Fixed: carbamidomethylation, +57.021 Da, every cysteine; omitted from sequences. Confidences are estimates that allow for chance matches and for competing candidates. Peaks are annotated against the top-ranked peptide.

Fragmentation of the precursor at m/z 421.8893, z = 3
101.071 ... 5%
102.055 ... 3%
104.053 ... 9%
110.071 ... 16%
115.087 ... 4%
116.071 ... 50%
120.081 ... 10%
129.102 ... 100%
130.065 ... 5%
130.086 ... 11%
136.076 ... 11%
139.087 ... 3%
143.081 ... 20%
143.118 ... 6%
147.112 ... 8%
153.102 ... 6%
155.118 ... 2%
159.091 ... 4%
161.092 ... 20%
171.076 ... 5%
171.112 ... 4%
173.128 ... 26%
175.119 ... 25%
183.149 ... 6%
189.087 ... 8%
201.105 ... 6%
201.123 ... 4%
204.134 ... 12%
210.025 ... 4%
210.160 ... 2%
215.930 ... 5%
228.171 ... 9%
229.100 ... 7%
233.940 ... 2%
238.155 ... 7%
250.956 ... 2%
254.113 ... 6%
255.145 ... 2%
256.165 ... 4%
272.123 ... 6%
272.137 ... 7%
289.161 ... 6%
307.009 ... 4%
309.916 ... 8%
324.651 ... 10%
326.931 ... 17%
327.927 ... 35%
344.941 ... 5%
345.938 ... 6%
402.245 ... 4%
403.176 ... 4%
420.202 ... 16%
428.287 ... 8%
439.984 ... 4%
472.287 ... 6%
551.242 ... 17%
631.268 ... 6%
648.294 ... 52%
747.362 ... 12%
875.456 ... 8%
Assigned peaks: 175.119 -> y1 +R, 289.161 -> y2 +N, 420.202 -> y3 +M, 551.242 -> y4 +M, 648.294 -> y5 +P, 324.651 -> y5++, 747.362 -> y6 +V, 875.456 -> y7 +K, 189.087 -> b2 +ST, 272.137 -> y2-NH3, 403.176 -> y3-NH3, 631.268 -> y5-NH3, 171.076 -> b2-H2O, 272.123 -> b3-H2O, 161.092 -> a2, 428.287 -> internal-TVKV, 104.053 -> M immonium
Rank 1: STTVKVPMMNR
P(correct): 99%
Modifications: none | Monoisotopic mass: 1262.6475 Da | Error: -1.1 ppm | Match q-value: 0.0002 | Neutral mass: 1262.646 Da

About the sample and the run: The sample comes from Rattus norvegicus. Conditions of this sample: method: nanoLC-MS/MS, data-dependent acquisition, label-free. Proteolytic enzyme: trypsin.